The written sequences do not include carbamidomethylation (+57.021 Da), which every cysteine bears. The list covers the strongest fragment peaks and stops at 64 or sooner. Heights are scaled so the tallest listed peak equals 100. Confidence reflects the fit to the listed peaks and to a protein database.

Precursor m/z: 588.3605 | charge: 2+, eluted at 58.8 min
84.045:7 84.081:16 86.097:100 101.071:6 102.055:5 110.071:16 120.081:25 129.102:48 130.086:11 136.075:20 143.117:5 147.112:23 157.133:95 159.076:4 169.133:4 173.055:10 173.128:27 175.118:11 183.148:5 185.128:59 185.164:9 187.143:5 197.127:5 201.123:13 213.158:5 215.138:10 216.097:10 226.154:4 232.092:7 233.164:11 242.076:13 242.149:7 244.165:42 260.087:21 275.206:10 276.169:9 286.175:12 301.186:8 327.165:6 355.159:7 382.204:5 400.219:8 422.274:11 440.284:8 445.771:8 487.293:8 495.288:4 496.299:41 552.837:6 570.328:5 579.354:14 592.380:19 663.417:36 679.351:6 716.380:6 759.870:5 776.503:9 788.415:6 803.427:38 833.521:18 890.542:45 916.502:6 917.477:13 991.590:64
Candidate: ALTGGIAGLFKK - almost certain
Calculated mass: 1174.7074 Da
Mass error: -0.8 ppm
Explained intensity: 68%
Species: Nasonia vitripennis
Measured neutral mass: 1174.706 Da
Residues whose order the peaks leave open: G8-L9
Fragment assignments:
84.045 7 none
84.081 16 imm(K-NH3)
86.097 100 imm(L/I)
101.071 6 none
102.055 5 none
110.071 16 none
120.081 25 imm(F)
129.102 48 y1-H2O
130.086 11 y1-NH3
136.075 20 none
143.117 5 none
147.112 23 y1
157.133 95 a2
159.076 4 int(TG)
169.133 4 none
173.055 10 none
173.128 27 none
175.118 11 none
183.148 5 none
185.128 59 b2
185.164 9 none
187.143 5 int(LT-CO)
197.127 5 int(LT-H2O)
201.123 13 none
213.158 5 none
215.138 10 int(LT)
216.097 10 int(TGG)
226.154 4 none
232.092 7 none
233.164 11 none
242.076 13 none
242.149 7 int(GIA)
244.165 42 none
260.087 21 none
275.206 10 y2
276.169 9 int(FK)
286.175 12 b3
301.186 8 none
327.165 6 none
355.159 7 none
382.204 5 b5-H2O
400.219 8 b5
422.274 11 y3
440.284 8 none
445.771 8 y9 2+
487.293 8 y10-H2O 2+
495.288 4 b6-H2O
496.299 41 y10 2+
552.837 6 y11 2+
570.328 5 none
579.354 14 parent-H2O 2+
592.380 19 y5
663.417 36 y6
679.351 6 none
716.380 6 none
759.870 5 none
776.503 9 y7
788.415 6 none
803.427 38 none
833.521 18 y8
890.542 45 y9
916.502 6 none
917.477 13 none
991.590 64 y10

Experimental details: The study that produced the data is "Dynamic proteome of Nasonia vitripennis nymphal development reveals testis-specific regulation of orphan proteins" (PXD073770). Organism: Nasonia vitripennis. enzyme=trypsin. Which instrument? Q Exactive HF.